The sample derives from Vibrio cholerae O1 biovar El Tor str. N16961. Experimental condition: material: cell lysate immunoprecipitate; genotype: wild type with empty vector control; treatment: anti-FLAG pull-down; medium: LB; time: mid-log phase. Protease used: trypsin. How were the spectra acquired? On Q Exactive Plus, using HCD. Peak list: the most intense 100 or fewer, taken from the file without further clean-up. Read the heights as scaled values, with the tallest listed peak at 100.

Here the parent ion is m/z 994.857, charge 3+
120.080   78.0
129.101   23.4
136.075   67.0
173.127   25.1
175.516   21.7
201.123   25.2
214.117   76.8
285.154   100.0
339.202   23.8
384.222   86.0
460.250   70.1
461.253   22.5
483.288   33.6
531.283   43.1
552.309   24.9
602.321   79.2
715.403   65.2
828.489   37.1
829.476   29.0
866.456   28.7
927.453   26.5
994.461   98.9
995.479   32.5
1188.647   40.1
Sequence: AAAAVVSGPAAAAAVEEQTEFNVILAAAGANK
Probability: 90%
Chemical formula: C130H212N36O44; Explained intensity: 66%; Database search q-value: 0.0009; Taxon: Vibrio cholerae; Observed mass: 2981.549 Da; Stretches of unproven order: S7-A11, A12-V23, A28-K32
Interpreted peaks: 285.154: b4, 384.222: b5, 602.321: y7, 120.080: immonium F, 214.117: b3, 460.250: y5, 715.403: y8, 531.283: y6, 828.489: y9, 483.288: b6, 866.456: b11, 552.309: b7-H2O, 129.101: y1-H2O, 461.253: y5 isotope